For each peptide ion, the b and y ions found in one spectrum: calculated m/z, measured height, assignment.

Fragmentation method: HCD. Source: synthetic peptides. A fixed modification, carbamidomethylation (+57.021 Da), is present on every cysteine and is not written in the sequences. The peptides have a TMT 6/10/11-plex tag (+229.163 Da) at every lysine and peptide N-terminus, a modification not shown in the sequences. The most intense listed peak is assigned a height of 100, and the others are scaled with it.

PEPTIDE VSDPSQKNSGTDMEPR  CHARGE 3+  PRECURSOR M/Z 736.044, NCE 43
175.119=23 <y1+>
272.172=100 <y2+>
329.239=17 <b1+>
401.214=1 <y3+>
416.271=9 <b2+>
531.298=65 <b3+>
532.255=26 <y4+>
600.853=2 <b7++>
647.282=2 <y5+>
657.875=2 <b8++>
682.346=1 <y10++>
715.382=2 <b5+>
780.425=1 <b11++>
805.351=3 <y7+>
837.939=12 <b12++>
838.417=18 <y13++>
843.441=2 <b6+>
892.383=3 <y8+>
903.459=1 <b13++>
967.980=1 <b14++>
1006.426=2 <y9+>

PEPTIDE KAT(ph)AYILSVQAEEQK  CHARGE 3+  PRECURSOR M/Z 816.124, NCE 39
294.218=11 <b1++>
329.736=12 <b2++>
376.276=100 <y1+>
420.243=16 <b3++>
455.762=8 <b4++>
504.334=62 <y2+>
537.293=72 <b5++>
587.428=14 <b1+>
593.836=52 <b6++>
633.377=54 <y3+>
650.378=22 <b7++>
658.465=7 <b2+>
693.894=4 <b8++>
762.419=51 <y4+>
807.457=14 <b10++>
833.457=69 <y5+>
961.515=32 <y6+>
1060.584=12 <y7+>
1073.580=4 <b5+>
1147.616=24 <y8+>
1260.700=12 <y9+>

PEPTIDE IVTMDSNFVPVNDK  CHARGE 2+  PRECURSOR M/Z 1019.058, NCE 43
343.254=100 <b1+>
376.276=84 <y1+>
442.323=57 <b2+>
491.303=13 <y2+>
543.370=35 <b3+>
605.346=19 <y3+>
674.411=9 <b4+>
704.414=4 <y4+>
789.438=37 <b5+>
801.467=46 <y5+>
876.470=12 <b6+>
900.535=3 <y6+>
990.513=24 <b7+>
1047.604=2 <y7+>
1137.581=9 <b8+>
1236.650=2 <b9+>

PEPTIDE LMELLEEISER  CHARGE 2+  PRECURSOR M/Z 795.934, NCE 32
175.119=100 <y1+>
304.162=9 <y2+>
343.254=89 <b1+>
391.194=14 <y3+>
474.295=37 <b2+>
504.278=60 <y4+>
603.337=66 <b3+>
633.320=49 <y5+>
716.421=63 <b4+>
762.363=21 <y6+>
829.505=52 <b5+>
875.447=28 <y7+>
958.548=61 <b6+>
988.531=46 <y8+>
1087.591=93 <b7+>
1117.573=36 <y9+>
1200.675=28 <b8+>
1248.614=81 <y10+>
1287.707=10 <b9+>
1416.749=17 <b10+>

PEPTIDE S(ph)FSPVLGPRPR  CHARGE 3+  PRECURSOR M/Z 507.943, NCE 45
175.119=58 <y1+>
263.166=12 <y4++>
272.172=75 <y2+>
291.677=30 <y5++>
348.219=25 <y6++>
397.169=19 <b1+>
397.753=4 <y7++>
446.280=100 <y8++>
489.796=43 <y9++>
525.326=21 <y4+>
544.237=4 <b2+>
563.330=15 <y10++>
582.347=67 <y5+>
631.269=28 <b3+>
695.431=38 <y6+>
794.500=13 <y7+>
827.390=9 <b5+>
891.552=22 <y8+>
978.584=8 <y9+>

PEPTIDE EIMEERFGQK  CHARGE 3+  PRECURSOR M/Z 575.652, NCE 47
359.213=100 <b1+>
376.276=58 <y1+>
432.766=10 <y5++>
472.297=72 <b2+>
497.288=14 <y6++>
504.334=12 <y2+>
509.265=7 <b6++>
561.356=46 <y3+>
603.337=49 <b3+>
627.329=4 <y8++>
675.340=3 <b9++>
683.871=4 <y9++>
708.424=25 <y4+>
732.380=28 <b4+>
861.423=14 <b5+>

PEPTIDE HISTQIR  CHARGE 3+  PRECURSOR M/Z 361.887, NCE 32
175.119=16 <y1+>
184.118=14 <b1++>
240.660=1 <b2++>
284.176=12 <b3++>
288.203=8 <y2+>
359.216=3 <y6++>
367.229=100 <b1+>
416.262=17 <y3+>
480.313=6 <b2+>
517.309=24 <y4+>
567.345=2 <b3+>
604.341=40 <y5+>
668.393=1 <b4+>
717.425=2 <y6+>

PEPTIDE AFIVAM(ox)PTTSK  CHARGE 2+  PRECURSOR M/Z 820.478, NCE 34
301.207=48 <b1+>
376.276=24 <y1+>
448.276=76 <b2+>
463.308=28 <y2+>
561.360=88 <b3+>
564.355=20 <y3+>
660.428=68 <b4+>
665.403=8 <y4+>
731.465=64 <b5+>
762.456=100 <y5+>
878.501=16 <b6+>
909.491=8 <y6+>
980.528=8 <y7+>

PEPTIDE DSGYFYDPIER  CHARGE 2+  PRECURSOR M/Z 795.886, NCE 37
175.119=28 <y1+>
304.162=3 <y2+>
345.197=14 <b1+>
432.229=4 <b2+>
489.251=9 <b3+>
514.298=100 <y4+>
652.314=18 <b4+>
799.382=15 <b5+>
962.446=4 <b6+>
1077.473=30 <b7+>
1159.542=1 <y9+>
1246.574=4 <y10+>

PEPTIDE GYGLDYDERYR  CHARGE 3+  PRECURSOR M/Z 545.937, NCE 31
175.119=15 <y1+>
247.645=12 <y3++>
287.192=2 <b1+>
312.167=100 <y4++>
338.182=4 <y2+>
369.680=3 <y5++>
450.255=3 <b2+>
451.212=77 <y6++>
507.276=14 <b3+>
508.725=3 <y7++>
593.778=2 <y9++>
620.361=8 <b4+>
623.326=2 <y4+>
649.814=4 <b9++>
731.346=4 <b10++>
735.387=45 <b5+>
738.353=1 <y5+>
1013.478=19 <b7+>
1142.520=1 <b8+>